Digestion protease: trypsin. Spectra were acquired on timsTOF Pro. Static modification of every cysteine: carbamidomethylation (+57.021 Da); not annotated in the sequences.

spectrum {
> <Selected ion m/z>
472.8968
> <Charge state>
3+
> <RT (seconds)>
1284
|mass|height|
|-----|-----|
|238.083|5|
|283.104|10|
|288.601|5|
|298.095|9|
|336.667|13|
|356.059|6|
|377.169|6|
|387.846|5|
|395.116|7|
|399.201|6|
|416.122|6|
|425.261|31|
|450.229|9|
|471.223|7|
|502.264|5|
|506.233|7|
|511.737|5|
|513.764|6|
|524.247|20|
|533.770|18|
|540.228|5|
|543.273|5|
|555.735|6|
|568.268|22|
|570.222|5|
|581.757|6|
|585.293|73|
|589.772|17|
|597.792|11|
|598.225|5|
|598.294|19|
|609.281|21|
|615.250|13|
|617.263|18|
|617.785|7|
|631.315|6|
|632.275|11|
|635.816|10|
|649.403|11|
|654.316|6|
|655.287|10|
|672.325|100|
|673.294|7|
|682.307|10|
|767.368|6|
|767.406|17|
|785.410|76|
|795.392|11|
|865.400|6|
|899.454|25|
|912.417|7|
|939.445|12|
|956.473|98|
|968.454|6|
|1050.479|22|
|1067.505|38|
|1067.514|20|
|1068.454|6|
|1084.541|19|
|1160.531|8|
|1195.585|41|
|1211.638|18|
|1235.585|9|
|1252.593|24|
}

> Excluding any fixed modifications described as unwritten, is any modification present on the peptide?
No modification to report.

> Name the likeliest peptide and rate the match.
- FGQQGNLSCHLR, 0.99

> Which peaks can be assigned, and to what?
mz,ion
298.095,int CH
336.667,y5(2+)
425.261,y3
450.229,y7(2+)
533.770,y9-H2O(2+)
568.268,y4-NH3
585.293,y4
597.792,y10-H2O(2+)
615.250,b6-NH3
632.275,b6
654.316,y5-H2O
672.325,y5
767.406,y6-H2O
785.410,y6
899.454,y7
939.445,y8-NH3
956.473,y8
1067.505,y9-NH3
1084.541,y9
1252.593,y11-NH3

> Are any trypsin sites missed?
The peptide contains none.

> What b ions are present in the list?
b6.

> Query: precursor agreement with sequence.
The m/z should be 472.8982 in theory, so the error is -3.0 ppm.